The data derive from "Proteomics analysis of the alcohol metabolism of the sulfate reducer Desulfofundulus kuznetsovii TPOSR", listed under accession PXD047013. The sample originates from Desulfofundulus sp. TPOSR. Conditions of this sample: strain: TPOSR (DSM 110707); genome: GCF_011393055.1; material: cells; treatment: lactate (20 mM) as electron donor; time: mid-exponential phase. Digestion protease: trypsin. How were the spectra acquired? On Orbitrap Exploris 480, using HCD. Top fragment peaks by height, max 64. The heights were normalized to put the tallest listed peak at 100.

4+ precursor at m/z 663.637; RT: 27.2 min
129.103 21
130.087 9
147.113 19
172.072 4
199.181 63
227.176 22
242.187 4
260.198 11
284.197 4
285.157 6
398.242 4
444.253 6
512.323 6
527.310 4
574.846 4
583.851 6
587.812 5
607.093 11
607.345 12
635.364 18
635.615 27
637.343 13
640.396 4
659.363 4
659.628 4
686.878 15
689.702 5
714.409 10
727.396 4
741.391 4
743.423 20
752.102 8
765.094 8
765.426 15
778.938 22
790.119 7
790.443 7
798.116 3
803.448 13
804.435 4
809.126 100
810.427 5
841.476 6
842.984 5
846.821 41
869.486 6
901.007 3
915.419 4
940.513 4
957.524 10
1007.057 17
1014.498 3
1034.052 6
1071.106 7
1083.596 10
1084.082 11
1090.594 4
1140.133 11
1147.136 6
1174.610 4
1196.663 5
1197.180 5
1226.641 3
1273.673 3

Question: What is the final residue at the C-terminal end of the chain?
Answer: That is lysine (K).

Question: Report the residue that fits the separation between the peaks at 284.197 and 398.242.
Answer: Peak-to-peak difference 114.045; matches asparagine (N), residue mass 114.043.

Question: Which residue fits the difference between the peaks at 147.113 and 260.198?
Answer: The interval measures 113.085 and matches leucine or isoleucine (L/I), residue mass 113.084.

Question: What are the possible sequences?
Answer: ILGNLKVNDKALVVTADREENVIK
Certainty: 99%

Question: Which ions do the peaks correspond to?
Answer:
- 129.103: y1-18
- 130.087: y1-17
- 147.113: y1
- 172.072: int(GN)
- 199.181: a2
- 227.176: b2
- 242.187: y2-18
- 260.198: y2
- 284.197: b3
- 285.157: int(LGN)
- 398.242: b4
- 444.253: y7^2+
- 574.846: b11-18^2+
- 583.851: b11^2+
- 587.812: y10^2+
- 607.093: y22^4+
- 607.345: y22^4+ iso1
- 635.364: y23^4+
- 635.615: y23^4+ iso1
- 637.343: y11^2+
- 640.396: b12^2+
- 686.878: y12^2+
- 714.409: y19^3+
- 743.423: y13^2+
- 752.102: y20^3+
- 765.094: b21^3+
- 765.426: b21^3+ iso1
- 778.938: y14^2+
- 790.119: y21^3+
- 798.116: b22^3+
- 809.126: y22^3+
- 842.984: y15^2+
- 846.821: y23^3+
- 869.486: y7-18
- 957.524: y17^2+
- 1007.057: y18^2+
- 1071.106: y19^2+
- 1147.136: b21^2+
- 1174.610: y10
- 1196.663: b22^2+
- 1273.673: y11